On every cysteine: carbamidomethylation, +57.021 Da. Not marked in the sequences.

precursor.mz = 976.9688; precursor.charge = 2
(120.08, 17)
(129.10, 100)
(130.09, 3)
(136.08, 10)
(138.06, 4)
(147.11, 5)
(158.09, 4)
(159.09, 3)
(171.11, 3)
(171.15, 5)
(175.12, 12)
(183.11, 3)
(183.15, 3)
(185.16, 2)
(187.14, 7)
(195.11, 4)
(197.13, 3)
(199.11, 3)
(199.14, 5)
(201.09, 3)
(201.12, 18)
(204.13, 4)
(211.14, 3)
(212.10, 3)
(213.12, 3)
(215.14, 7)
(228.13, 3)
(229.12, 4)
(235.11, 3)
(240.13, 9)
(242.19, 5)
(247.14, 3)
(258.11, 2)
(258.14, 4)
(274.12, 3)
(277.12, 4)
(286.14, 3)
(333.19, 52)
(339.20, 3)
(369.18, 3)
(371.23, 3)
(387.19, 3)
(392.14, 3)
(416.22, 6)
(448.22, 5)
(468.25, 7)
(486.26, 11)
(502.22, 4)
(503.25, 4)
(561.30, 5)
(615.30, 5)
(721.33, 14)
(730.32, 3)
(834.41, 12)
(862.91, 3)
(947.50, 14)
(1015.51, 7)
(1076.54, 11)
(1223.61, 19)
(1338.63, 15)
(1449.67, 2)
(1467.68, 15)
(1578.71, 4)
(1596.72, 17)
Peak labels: 175.12 (y1 +R) | 333.19 (y3 +GT) | 448.22 (y4 +D) | 561.30 (y5 +L) | 721.33 (y6 +C) | 834.41 (y7 +L) | 947.50 (y8 +L) | 1076.54 (y9 +E) | 1223.61 (y10 +F) | 1338.63 (y11 +D) | 1467.68 (y12 +E) | 1596.72 (y13 +E) | 862.91 (y14++ +K) | 229.12 (b2 +DL) | 486.26 (b4 +KE) | 615.30 (b5 +E) | 730.32 (b6 +D) | 158.09 (y1-NH3) | 1449.67 (y12-H2O) | 1578.71 (y13-H2O) | 339.20 (b3-H2O) | 468.25 (b4-H2O) | 201.12 (a2) | 240.13 (int(KE-H2O)) | 242.19 (int(LK)) | 258.14 (int(KE)) | 274.12 (int(LC)) | 277.12 (int(FE)) | 286.14 (int(LDG)) | 371.23 (int(LKE)) | 392.14 (int(EDF)) | 502.22 (int(KEED)) | 120.08 (F immonium)
Peptide call: DLKEEDFELLCLDGTR (99%)
Modified residues: only the fixed ones | Molecular formula: C83H133N21O31S | Matched intensity: 58% | Backbone bonds with an ion: 13 of 15 | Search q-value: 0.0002 | Stretches of unproven order: D1-L2, G14-T15

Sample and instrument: Proteolysis was carried out with trypsin. Acquisition was done on Q Exactive.